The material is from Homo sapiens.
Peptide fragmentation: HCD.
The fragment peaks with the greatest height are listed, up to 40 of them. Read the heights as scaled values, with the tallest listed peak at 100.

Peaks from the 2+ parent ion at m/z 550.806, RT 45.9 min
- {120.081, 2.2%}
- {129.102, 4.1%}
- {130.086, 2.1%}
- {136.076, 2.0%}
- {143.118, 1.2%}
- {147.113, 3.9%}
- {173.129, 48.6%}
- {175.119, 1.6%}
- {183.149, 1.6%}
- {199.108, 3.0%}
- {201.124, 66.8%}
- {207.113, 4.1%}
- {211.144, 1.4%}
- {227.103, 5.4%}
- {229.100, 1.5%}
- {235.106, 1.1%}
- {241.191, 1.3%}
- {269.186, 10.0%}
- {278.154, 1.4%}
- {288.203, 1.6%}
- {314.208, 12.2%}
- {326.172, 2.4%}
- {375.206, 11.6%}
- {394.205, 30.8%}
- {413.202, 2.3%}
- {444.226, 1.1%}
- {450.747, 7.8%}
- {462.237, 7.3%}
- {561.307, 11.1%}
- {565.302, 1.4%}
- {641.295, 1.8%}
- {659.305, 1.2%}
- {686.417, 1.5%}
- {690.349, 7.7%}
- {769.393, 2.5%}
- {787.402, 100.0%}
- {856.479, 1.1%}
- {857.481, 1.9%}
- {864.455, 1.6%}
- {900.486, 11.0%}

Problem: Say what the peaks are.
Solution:
y1-18 129.102
y1-17 130.086
y1 147.113
a2 173.129
internal-LP-28 183.149
internal-PE-28 199.108
b2 201.124
internal-LP 211.144
internal-PE 227.103
internal-PM 229.100
y2 278.154
b3 314.208
internal-PEV 326.172
y3 375.206
y7(2+) 394.205
internal-PEVS 413.202
y4-18 444.226
y8(2+) 450.747
y4 462.237
y5 561.307
internal-PEVSPM 641.295
y6 690.349
y7-18 769.393
y7 787.402
y8 900.486

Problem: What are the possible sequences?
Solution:
1. SLLPEVSPMK 0.99

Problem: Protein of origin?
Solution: CMP-N-acetylneuraminate-poly-alpha-2,8-sialyltransferase (ST8SIA4, Q92187), residues 126 to 135.

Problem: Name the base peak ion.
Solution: m/z 787.402 represents y7, namely the last 7 residues (PEVSPMK), charge 1+.

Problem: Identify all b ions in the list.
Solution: b2 and b3.

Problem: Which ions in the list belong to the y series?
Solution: y1, y2, y3, y4, y5, y6, y7 and y8.